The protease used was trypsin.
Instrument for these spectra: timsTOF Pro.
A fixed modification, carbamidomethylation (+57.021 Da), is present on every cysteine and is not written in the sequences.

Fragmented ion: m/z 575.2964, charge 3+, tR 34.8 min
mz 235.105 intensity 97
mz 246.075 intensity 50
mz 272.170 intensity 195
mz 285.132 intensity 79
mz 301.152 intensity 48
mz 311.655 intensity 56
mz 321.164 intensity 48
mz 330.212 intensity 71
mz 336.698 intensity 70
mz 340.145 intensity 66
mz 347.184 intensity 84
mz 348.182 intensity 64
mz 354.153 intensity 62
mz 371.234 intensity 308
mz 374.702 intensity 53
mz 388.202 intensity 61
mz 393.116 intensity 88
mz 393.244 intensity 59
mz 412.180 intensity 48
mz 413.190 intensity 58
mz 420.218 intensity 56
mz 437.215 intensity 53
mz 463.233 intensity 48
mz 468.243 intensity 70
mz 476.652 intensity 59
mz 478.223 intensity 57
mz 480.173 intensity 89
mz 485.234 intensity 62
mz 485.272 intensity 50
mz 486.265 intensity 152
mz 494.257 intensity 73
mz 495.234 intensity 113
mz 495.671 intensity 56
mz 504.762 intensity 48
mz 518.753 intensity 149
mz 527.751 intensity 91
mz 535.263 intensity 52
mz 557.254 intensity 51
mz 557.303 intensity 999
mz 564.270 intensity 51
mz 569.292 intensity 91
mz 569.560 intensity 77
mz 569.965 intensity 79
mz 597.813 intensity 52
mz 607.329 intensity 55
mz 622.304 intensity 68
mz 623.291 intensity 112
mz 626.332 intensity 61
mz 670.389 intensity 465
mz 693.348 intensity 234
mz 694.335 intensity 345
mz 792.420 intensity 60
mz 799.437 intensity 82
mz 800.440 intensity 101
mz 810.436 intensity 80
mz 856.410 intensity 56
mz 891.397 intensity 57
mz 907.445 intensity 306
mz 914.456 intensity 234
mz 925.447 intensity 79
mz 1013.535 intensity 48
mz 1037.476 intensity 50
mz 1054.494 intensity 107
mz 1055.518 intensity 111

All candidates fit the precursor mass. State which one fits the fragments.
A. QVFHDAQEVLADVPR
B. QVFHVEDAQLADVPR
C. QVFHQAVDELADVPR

The answer is C, QVFHQAVDELADVPR. Matched b and y ions: 8 for A, 7 for B and 13 for C.

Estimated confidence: 99%
Fragment matches:
ion	m/z
y2 +PR	272.17
y3 +V	371.23
y4 +D	486.27
y5 +A	557.30
y6 +L	670.39
y7 +E	799.44
y8 +D	914.46
y9 +V	1013.54
b7	810.44
b8 +D	925.45
b8^2	463.23
b9 +E	1054.49
b9^2	527.75
y11-H2O^2	597.81
b4-H2O	494.26
b4-NH3	495.23
b5-H2O	622.30
b5-NH3	623.29
b5-H2O^2	311.66
b6-H2O	693.35
b6-NH3	694.34
b7-H2O	792.42
b8-H2O	907.45
b9-NH3	1037.48
b9-H2O^2	518.75
prec-H2O^3	569.29
internal FH	285.13
internal FHQ	413.19